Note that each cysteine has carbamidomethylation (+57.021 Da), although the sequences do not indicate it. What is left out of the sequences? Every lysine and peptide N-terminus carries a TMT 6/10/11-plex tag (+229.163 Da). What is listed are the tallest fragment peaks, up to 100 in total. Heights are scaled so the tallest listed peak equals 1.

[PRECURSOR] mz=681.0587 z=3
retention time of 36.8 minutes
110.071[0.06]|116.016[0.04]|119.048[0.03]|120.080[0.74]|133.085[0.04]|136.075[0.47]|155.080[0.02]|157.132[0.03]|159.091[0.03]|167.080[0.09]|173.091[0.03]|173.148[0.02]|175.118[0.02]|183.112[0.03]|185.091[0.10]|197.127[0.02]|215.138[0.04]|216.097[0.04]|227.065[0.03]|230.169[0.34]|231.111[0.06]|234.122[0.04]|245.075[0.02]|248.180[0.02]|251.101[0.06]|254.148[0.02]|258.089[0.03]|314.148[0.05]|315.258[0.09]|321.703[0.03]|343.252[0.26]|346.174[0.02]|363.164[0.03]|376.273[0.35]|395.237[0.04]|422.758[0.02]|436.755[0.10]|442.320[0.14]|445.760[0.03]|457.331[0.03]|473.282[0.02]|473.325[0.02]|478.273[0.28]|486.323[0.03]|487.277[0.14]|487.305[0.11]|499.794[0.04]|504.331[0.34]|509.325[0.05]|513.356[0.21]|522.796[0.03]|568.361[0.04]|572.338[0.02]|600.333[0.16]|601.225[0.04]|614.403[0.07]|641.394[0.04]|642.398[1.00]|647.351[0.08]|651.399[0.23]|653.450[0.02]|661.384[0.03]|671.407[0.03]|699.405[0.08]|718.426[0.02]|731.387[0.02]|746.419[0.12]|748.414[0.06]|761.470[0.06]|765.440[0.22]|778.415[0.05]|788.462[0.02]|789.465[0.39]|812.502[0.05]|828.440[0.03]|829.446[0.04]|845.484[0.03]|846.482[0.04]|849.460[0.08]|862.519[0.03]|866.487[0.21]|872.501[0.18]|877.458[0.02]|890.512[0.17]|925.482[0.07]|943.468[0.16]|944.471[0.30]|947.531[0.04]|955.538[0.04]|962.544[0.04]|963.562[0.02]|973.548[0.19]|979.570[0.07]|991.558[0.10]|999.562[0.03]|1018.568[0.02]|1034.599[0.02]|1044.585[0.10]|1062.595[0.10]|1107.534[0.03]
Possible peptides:
1. LVAEFTTALTNFQK (confidence 0.99)
Error: -5.8 ppm
Explained intensity: 62%
Neutral mass: 2040.154 Da
Order not shown by the fragments: none
Fragment annotation: {"642.398": "b4", "120.080": "F immonium", "789.465": "b5", "376.273": "y1", "230.169": "whole tag", "504.331": "y2", "343.252": "b1", "651.399": "y3", "765.440": "y4", "866.487": "y5", "513.356": "b3", "973.548": "b7-H2O", "872.501": "b6-H2O", "890.512": "b6", "442.320": "b2", "487.305": "y2-NH3", "991.558": "b7", "1062.595": "b8", "1044.585": "b8-H2O", "315.258": "a1", "849.460": "y5-NH3", "979.570": "y6", "614.403": "a4", "748.414": "y4-NH3", "761.470": "a5", "216.097": "internal TN", "215.138": "internal LT", "962.544": "y6-NH3", "173.091": "internal TA", "486.323": "y2-H2O", "363.164": "internal TNF", "862.519": "a6", "963.562": "a7", "197.127": "internal LT-H2O", "1034.599": "a8", "155.080": "internal TA-H2O"}

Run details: Cleaved with trypsin. Tandem mass spectra were obtained by HCD.